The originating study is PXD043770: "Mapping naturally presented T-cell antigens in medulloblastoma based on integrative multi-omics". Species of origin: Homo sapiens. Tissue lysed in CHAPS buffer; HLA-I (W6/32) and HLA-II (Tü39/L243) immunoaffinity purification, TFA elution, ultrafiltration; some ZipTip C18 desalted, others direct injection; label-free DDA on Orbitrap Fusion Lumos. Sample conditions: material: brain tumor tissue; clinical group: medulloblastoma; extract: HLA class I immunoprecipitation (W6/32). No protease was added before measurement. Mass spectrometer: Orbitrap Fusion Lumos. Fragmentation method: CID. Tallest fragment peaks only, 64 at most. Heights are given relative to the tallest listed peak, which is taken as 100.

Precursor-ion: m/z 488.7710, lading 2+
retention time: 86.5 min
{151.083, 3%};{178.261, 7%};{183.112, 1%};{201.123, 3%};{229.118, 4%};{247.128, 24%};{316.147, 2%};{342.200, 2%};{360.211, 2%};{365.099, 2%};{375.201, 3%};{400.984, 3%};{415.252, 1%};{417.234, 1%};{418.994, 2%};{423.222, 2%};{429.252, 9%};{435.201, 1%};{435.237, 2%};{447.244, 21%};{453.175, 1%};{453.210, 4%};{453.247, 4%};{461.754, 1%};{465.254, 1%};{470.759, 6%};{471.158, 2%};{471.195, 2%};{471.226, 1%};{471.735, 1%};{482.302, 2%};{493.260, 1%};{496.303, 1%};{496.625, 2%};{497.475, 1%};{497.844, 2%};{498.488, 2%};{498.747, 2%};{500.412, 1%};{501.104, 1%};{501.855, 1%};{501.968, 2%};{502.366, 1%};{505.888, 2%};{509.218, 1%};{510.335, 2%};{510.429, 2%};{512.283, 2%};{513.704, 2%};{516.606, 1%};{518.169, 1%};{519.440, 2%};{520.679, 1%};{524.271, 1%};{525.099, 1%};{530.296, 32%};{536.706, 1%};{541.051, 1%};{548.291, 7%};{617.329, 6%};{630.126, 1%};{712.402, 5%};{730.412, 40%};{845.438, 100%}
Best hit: FPALTSLDL
Confidence in the match: 0.98
Close rivals: none close
Elemental formula: C46H73N9O14
Calculated monoisotopic mass: 975.5277 Da
Precursor mass error: -0.3 ppm
Matched intensity: 74%
Backbone bonds with an ion: 5 of 8
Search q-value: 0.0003
Source protein: Monocyte differentiation antigen CD14 (CD14, P08571)
Protein's organism: Homo sapiens
Neutral mass: 975.527 Da
Order not fixed by the main ion series: F1-L4
Explained peaks: 845.44 b8; 730.41 b7; 530.30 b5; 247.13 y2; 447.24 y4; 429.25 b4; 548.29 y5; 617.33 b6; 712.40 b7-H2O; 229.12 y2-H2O; 201.12 internal SL; 316.15 internal SLD; 360.21 y3; 512.28 b5-H2O; 342.20 y3-H2O; 415.25 internal LTSL; 183.11 internal SL-H2O